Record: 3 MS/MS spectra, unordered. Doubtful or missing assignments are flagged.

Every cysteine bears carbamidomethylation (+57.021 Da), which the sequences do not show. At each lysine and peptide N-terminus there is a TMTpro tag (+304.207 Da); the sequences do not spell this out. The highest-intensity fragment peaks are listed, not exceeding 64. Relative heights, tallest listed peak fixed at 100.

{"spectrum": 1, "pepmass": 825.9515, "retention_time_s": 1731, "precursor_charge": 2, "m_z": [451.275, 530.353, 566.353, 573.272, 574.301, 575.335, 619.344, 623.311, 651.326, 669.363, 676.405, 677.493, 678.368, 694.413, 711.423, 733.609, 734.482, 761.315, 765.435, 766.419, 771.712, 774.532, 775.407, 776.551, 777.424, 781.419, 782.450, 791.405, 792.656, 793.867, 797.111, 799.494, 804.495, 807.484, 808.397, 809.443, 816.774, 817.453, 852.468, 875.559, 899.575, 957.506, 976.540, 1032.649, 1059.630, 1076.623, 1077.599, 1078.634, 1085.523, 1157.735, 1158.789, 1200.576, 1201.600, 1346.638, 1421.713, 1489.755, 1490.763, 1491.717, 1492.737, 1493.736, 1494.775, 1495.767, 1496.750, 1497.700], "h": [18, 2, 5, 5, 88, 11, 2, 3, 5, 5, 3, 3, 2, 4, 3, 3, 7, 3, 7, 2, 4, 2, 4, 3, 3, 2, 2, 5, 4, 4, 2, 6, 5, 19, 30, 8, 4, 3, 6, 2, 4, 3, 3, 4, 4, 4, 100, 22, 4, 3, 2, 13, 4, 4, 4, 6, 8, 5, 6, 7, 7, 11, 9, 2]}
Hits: {"PGDPQSAQDK": "99%"}
Matched peaks:
  566.353 y2 +DK
  694.413 y3 +Q
  765.435 y4 +A
  852.468 y5 +S
  1077.599 y7 +PQ
  574.301 b3 +PGD
  957.506 b7
  1085.523 b8 +Q
  1200.576 b9 +D
  676.405 y3-H2O
  781.419 b5-H2O
  817.453 precursor-NH3(2+)

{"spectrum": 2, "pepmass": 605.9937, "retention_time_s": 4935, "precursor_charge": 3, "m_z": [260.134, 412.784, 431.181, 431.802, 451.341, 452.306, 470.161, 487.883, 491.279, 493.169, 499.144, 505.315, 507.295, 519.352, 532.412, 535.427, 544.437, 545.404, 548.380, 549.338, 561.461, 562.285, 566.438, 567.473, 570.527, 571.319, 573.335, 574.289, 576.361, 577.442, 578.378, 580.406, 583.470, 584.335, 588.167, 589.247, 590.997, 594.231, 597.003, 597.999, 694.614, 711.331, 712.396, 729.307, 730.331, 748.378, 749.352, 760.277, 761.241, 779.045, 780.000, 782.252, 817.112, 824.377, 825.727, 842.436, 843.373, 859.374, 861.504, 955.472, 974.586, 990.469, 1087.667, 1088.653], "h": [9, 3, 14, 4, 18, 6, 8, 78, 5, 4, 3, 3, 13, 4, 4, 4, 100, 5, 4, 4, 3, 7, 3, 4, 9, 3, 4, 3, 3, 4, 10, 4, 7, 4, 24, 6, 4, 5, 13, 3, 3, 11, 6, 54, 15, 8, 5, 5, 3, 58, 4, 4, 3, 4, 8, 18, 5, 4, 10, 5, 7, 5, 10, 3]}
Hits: {"SGLGELILPENEPGS": "75%"}
Matched peaks:
  729.307 y7
  955.472 y9 +IL
  861.504 b6
  974.586 b7 +I
  1087.667 b8 +L
  824.377 y8-H2O
  1088.653 b8 M+1

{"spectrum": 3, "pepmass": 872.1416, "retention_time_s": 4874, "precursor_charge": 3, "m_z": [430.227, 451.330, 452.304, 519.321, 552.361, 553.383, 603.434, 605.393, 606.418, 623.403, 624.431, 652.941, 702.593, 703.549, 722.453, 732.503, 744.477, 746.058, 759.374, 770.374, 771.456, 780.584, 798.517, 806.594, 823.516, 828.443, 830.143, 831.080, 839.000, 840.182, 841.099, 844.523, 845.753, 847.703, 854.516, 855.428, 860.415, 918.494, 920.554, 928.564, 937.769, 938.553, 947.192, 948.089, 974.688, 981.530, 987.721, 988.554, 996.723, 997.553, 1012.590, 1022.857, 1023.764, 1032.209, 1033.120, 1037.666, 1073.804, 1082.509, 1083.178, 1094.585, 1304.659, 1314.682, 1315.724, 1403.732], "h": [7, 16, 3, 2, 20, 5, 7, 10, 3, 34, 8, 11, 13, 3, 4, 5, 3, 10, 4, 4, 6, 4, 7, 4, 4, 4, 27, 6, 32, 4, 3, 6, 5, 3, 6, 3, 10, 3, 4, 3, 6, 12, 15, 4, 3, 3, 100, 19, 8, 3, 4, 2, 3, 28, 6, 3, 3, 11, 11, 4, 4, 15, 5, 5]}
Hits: {"EQAN[+0.9840]AVSEAVVSSVN[+0.9840]TVATK": "80%", "EQ[+0.9840]ANAVSEAVVSSVN[+0.9840]TVATK": "15%"}
Too few site-determining ions to place the modification firmly.
Matched peaks for the leading candidate:
  451.330 y1 +K
  552.361 y2 +T
  623.403 y3 +A
  722.453 y4 +V
  823.516 y5 +T
  938.553 y6 +N[+0.9840]
  519.321 y7(2+) +V
  918.494 b6
  1304.659 b10
  1403.732 b11 +V
  605.393 y3-H2O
  920.554 y6-H2O

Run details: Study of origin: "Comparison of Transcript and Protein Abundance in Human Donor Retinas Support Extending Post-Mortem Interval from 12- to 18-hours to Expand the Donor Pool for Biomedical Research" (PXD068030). Species of origin: Homo sapiens. Protein digestion was performed with trypsin. The instrument in this experiment was Orbitrap Eclipse; ions were fragmented by CID.